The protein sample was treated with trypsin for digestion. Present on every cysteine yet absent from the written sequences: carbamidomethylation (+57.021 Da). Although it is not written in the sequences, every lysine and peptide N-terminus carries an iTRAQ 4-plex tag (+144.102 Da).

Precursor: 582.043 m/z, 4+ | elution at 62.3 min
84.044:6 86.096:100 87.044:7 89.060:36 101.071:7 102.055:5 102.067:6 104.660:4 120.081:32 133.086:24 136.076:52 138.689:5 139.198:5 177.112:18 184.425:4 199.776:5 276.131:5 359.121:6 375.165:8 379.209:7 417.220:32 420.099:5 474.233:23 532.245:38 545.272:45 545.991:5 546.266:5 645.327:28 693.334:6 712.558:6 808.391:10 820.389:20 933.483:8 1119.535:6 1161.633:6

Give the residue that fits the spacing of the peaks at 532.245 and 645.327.
The residue mass of leucine or isoleucine (L/I) is 113.084, which matches the gap of 113.082.

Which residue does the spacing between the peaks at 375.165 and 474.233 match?
The step is 99.068; valine (V) has residue mass 99.068 and matches it.

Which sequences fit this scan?
#1 DDVAFQIINDELYLDGNAR (secure, 99%)

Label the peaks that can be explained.
y(4) at 417.220, y(5) at 532.245, y(6) at 645.327, y(7) at 808.391, b(2) at 375.165, b(3) at 474.233, b(4) at 545.272, b(6) at 820.389, b(7) at 933.483, int NDE at 359.121, E-H2O immonium at 84.044, L/I immonium at 86.096, Q immonium at 101.071, E immonium at 102.055, F immonium at 120.081, Y immonium at 136.076

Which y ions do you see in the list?
y4, y5, y6 and y7.